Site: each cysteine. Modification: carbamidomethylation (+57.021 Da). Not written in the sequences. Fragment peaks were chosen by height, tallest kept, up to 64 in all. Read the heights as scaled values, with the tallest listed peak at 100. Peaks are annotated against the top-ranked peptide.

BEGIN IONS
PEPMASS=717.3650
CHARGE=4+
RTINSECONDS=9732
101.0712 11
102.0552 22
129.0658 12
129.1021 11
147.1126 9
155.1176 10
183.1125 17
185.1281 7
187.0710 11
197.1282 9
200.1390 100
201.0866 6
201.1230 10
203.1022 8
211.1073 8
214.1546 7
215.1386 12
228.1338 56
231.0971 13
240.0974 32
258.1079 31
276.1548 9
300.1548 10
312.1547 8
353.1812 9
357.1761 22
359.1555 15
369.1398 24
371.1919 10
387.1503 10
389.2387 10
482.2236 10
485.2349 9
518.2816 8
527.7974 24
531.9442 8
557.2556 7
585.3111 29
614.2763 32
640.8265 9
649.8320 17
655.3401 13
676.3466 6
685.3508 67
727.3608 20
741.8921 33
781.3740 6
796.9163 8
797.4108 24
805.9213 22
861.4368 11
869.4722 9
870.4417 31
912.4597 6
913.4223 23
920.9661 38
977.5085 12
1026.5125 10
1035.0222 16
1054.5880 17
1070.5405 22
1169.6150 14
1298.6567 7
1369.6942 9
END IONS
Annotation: 101.0712 (immonium Q); 102.0552 (immonium E); 129.1021 (y1-H2O); 147.1126 (y1); 185.1281 (int. IA); 187.0710 (int. AD); 197.1282 (int. LT-H2O); 200.1390 (a2); 201.0866 (int. AE); 203.1022 (int. TE-CO); 211.1073 (b2-NH3); 215.1386 (int. LT); 228.1338 (b2); 231.0971 (int. TE); 240.0974 (int. EQ-H2O); 258.1079 (int. EQ); 276.1548 (y2); 300.1548 (int. IAD); 353.1812 (int. LEQ-H2O); 357.1761 (b3); 359.1555 (int. TEQ); 369.1398 (int. EQE-H2O); 371.1919 (int. LEQ); 387.1503 (int. EQE); 389.2387 (y3); 485.2349 (b4); 518.2816 (y4); 527.7974 (y9++); 585.3111 (y10++); 614.2763 (b5); 640.8265 (y11-H2O++); 649.8320 (y11++); 655.3401 (y5); 676.3466 (y12-H2O++); 685.3508 (y12++); 727.3608 (b6); 741.8921 (y13++); 781.3740 (b7-NH3); 796.9163 (y14-H2O++); 797.4108 (y14-NH3++); 805.9213 (y14++); 861.4368 (y15-H2O++); 869.4722 (y7); 870.4417 (y15++); 912.4597 (y16-NH3++); 913.4223 (b8); 920.9661 (y16++); 977.5085 (y17++); 1026.5125 (b9); 1035.0222 (y18++); 1054.5880 (y9); 1070.5405 (y19++); 1169.6150 (y10); 1298.6567 (y11); 1369.6942 (y12)
Proposed sequence: NLEQEIADLTEQIAEN[+0.9840]GKTIHELEK
Posterior probability: 99%
Modifications: deamidation on N16; Chemical formula: C122H200N32O47; Calculated monoisotopic mass: 2865.4244 Da; Matched intensity: 92%; Backbone bonds with an ion: 21 of 24; Taxon: Homo sapiens

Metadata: Species of origin: Homo sapiens. Sample conditions: method: strong cation exchange fractionation; extract: strong cation exchange peptide fraction; fraction: SCX fraction 5. Proteins were digested with trypsin. The data were collected using HCD fragmentation.